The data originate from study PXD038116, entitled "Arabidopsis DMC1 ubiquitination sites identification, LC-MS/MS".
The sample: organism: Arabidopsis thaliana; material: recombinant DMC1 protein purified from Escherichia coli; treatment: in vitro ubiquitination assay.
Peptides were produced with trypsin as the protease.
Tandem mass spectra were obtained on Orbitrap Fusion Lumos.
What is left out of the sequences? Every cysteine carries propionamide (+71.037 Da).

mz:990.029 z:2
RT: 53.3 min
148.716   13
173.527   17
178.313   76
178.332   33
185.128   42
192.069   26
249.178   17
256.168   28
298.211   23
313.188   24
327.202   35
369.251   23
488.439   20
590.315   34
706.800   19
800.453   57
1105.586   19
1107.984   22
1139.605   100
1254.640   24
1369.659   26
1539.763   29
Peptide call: IAIAAGIDDPQNPIGTDAVK
Estimated confidence: 90%
Mods: none
Monoisotopic mass: 1978.0371 Da
Bond coverage: 9 of 19
Stretches of unproven order: I1-A2, G6-I7, P10-N12, P13-I14, G15-K20
Assignments: [(590.315, "y6"), (800.453, "y8"), (1139.605, "y11"), (1254.640, "y12"), (1369.659, "y13"), (1539.763, "y15"), (185.128, "b2"), (298.211, "b3"), (369.251, "b4"), (256.168, "int. AIA"), (313.188, "int. IAAG"), (327.202, "int. AIAA")]